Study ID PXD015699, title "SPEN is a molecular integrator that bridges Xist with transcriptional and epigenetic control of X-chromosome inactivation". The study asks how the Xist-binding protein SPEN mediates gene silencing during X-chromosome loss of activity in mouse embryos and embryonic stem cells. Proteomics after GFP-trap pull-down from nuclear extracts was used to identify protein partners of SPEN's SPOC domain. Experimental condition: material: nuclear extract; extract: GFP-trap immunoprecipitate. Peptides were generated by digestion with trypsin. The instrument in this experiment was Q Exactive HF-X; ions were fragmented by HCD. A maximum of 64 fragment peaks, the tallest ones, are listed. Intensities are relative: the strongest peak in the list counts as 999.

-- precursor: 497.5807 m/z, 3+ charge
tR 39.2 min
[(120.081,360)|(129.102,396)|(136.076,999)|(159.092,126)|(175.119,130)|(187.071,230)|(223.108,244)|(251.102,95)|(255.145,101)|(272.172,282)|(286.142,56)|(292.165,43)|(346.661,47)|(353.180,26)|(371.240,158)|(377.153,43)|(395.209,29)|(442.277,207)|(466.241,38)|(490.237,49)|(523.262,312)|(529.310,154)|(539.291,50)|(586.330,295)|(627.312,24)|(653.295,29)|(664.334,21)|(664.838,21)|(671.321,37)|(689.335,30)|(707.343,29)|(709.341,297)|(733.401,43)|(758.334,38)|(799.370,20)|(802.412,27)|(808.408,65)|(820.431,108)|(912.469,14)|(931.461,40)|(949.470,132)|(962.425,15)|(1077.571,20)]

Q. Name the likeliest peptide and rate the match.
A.
- YSYKESFGSAVPR (prob. 0.99)

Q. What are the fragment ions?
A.
mz,ion
175.12,y1
272.17,y2
371.24,y3
442.28,y4
529.31,y5
586.33,y6
733.40,y7
820.43,y8
949.47,y9
1077.57,y10
539.29,y10^2+
664.33,y12^2+
251.10,b2
758.33,b6
962.43,b8
255.15,y2-NH3
931.46,y9-H2O
653.30,b5-H2O
223.11,a2
292.17,int YK
120.08,F immonium
136.08,Y immonium
664.84,y12^2+ iso1
Looks chimeric with: GEVWGAGYR, 2+, precursor 497.74. Ions: b2 187.07, b3 286.14, y4 466.24, y5 523.26, y6 709.34, y7 808.41